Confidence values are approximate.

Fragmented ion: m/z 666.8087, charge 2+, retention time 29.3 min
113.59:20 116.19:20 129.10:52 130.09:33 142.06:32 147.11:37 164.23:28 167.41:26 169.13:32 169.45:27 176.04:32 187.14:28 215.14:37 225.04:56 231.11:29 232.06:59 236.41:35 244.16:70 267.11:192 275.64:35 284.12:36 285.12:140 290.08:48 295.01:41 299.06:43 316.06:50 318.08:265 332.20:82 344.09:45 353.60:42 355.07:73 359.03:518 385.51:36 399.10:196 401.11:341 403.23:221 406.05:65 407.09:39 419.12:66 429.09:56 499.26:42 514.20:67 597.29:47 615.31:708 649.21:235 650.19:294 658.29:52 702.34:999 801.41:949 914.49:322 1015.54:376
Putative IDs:
#1 [Carbamyl]-NC[Carbamidomethyl]TIVSPDAGGAK (confidence 90%)
Modified residues: carbamylation on the N-terminus and carbamidomethylation on C2
Formula: C53H89N17O21S
Theoretical neutral mass: 1331.6140 Da
Explained intensity: 53%
Organism: Homo sapiens
Precursor neutral mass: 1331.603 Da
Order not fixed by the main ion series: N1-C2, P7-D8, G10-A12
Annotated peaks: 702.34 (y8), 801.41 (y9), 615.31 (y7), 1015.54 (y11), 914.49 (y10), 403.23 (y5), 332.20 (y4), 129.10 (y1-18), 597.29 (y7-18), 215.14 (TI internal), 147.11 (y1), 284.12 (PDA internal), 130.09 (y1-17), 187.14 (TI-28 internal)

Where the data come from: Taxon: Homo sapiens. Proteins were cut into peptides with trypsin. Frag. method: HCD.